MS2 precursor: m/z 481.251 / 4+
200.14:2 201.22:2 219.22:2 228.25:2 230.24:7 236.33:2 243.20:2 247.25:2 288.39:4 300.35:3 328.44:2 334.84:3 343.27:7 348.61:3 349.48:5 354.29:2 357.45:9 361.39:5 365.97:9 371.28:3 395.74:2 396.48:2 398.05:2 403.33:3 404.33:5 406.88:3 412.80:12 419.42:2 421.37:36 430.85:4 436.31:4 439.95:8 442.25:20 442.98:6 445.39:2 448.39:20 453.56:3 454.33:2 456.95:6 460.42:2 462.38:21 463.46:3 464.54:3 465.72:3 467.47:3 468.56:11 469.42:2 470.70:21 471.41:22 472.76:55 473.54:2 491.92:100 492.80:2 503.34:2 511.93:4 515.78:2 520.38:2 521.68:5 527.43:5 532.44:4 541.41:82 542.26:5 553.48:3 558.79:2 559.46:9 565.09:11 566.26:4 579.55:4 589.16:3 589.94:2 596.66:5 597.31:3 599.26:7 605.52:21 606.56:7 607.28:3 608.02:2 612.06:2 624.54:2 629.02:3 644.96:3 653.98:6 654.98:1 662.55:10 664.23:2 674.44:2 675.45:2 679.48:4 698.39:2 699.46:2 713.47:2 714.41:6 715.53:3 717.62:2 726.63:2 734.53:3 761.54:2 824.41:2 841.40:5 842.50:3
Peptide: TQIQQNQVVADYLHHK
Chance of being right: 0.99
Modifications: none; Molecular formula: C84H132N26O26; Calculated mass: 1920.9806 Da; Order not fixed by the main ion series: T1-Q2, V9-L13, H14-K16
Identified fragments:
- b2, 230.24
- b3, 343.27
- b6++, 357.45
- y3, 421.37
- y11+++ or y7++, 442.25
- b8++, 470.70
- b4, 471.41
- y8++, 491.92
- y9++, 541.41
- y14+++, 565.09
- y10++, 605.52
- y11++, 662.55
- y5-H2O, 679.48

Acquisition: The study covers Bathymodiolus thermophilus and Bathymodiolus azoricus. Recorded for this sample: material: gill tissue. Protein cleavage by trypsin. Expect fragment mass errors of up to 0.5 m/z.